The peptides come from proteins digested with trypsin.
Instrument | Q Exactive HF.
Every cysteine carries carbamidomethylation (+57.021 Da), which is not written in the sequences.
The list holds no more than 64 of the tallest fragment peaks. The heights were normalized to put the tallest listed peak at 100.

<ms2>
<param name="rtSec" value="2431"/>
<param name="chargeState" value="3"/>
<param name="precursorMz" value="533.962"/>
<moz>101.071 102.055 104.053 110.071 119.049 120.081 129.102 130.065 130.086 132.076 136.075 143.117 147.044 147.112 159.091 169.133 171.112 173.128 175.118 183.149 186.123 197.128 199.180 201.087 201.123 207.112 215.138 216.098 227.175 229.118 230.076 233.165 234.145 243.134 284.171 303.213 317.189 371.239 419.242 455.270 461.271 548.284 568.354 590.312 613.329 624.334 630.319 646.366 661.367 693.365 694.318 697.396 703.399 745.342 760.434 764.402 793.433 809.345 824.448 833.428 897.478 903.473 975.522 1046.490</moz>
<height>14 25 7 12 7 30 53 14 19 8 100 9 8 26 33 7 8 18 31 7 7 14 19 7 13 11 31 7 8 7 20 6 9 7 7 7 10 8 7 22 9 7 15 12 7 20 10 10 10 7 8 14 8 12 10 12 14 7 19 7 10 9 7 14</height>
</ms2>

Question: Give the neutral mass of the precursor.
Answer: With 1.00728 as the proton mass, (m/z − 1.00728) × 3 = 1598.864 Da.

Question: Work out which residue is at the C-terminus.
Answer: Lysine (K)

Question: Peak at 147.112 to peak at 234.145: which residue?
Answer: The gap equals 87.033 and corresponds to serine (S), which has a residue mass of 87.032.

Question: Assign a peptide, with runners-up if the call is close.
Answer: RVAQLEAEIDIQSK
Confidence in the match: very strong, 99%

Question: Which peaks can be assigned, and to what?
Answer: y1 = 147.112, y2 = 234.145, y5 = 590.312, y6 = 703.399, y8 = 903.473, b4 = 455.270, b5 = 568.354, b6 = 697.396, b8 = 897.478, y1-H2O = 129.102, y1-NH3 = 130.086, b2-NH3++ = 120.081, Q immonium = 101.071, E immonium = 102.055

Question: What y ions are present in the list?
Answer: y1, y2, y5, y6 and y8.

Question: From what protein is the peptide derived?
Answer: Major antigen-like (LOC116302485, A0A6P8ILG1, Actinia tenebrosa), residues 2516 to 2529.

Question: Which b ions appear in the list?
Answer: b4, b5, b6 and b8.

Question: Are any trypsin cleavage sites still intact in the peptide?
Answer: Yes: after R1 (1 in all).